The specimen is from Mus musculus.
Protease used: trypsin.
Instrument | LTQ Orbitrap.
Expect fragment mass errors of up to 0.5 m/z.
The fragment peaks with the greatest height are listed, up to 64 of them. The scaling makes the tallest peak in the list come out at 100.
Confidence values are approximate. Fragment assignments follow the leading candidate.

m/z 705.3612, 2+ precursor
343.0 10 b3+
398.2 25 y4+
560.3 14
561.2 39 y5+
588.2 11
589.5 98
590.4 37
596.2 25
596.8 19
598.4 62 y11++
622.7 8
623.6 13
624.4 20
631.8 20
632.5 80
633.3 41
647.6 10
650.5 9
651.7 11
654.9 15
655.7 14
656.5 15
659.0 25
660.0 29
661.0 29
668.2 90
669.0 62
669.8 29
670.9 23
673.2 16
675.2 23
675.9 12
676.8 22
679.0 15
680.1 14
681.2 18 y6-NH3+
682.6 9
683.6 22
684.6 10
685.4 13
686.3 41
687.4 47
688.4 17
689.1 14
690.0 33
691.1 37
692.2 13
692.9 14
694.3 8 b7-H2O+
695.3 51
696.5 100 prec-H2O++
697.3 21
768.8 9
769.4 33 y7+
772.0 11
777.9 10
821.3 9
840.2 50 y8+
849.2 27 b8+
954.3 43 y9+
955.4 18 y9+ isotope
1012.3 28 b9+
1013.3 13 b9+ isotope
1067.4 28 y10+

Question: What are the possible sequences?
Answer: {"VDQLNAAHYSTGK[Label:13C(6)]": "firm, 99%"}

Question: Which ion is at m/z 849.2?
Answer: Assignment for m/z 849.2: b8+, i.e. the first 8 residues (VDQLNAAH), charge 1+.

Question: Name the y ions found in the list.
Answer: y4, y5, y7, y8, y9, y10 and y11.